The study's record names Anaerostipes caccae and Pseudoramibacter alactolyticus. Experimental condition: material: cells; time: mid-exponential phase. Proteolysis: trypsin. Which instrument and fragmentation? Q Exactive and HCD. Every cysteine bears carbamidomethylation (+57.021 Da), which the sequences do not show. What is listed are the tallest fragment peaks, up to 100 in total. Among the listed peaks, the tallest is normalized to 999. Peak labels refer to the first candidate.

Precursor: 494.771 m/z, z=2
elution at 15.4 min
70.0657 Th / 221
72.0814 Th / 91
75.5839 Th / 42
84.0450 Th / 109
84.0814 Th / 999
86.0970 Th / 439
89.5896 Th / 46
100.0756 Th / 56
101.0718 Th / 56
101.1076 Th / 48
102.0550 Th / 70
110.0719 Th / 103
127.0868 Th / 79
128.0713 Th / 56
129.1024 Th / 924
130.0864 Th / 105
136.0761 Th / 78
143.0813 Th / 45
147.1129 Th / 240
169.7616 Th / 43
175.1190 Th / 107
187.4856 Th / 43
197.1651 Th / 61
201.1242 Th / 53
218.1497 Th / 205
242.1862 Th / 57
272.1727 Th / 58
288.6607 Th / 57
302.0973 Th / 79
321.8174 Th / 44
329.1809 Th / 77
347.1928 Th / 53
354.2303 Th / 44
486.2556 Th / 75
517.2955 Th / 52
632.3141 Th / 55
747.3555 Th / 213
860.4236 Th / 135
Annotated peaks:
  72.0814 immonium V
  84.0450 immonium E-H2O
  84.0814 immonium K-NH3
  86.0970 immonium L/I
  101.1076 a1
  102.0550 immonium E
  129.1024 y1-H2O
  130.0864 y1-NH3
  147.1129 y1
  201.1242 y2-NH3
  218.1497 y2
  242.1862 b2
  302.0973 internal DDA
  329.1809 y3-H2O
  347.1928 y3
  486.2556 parent-NH3(2+)
  517.2955 y5
  632.3141 y6
  747.3555 y7
  860.4236 y8
Putative peptide: KIDDAVEAK
P(correct): 99%
Modified residues: none
Elemental formula: C42H73N11O16
Monoisotopic mass: 987.5237 Da
Observed mass: 987.527 Da
Order not fixed by the main ion series: A5-V6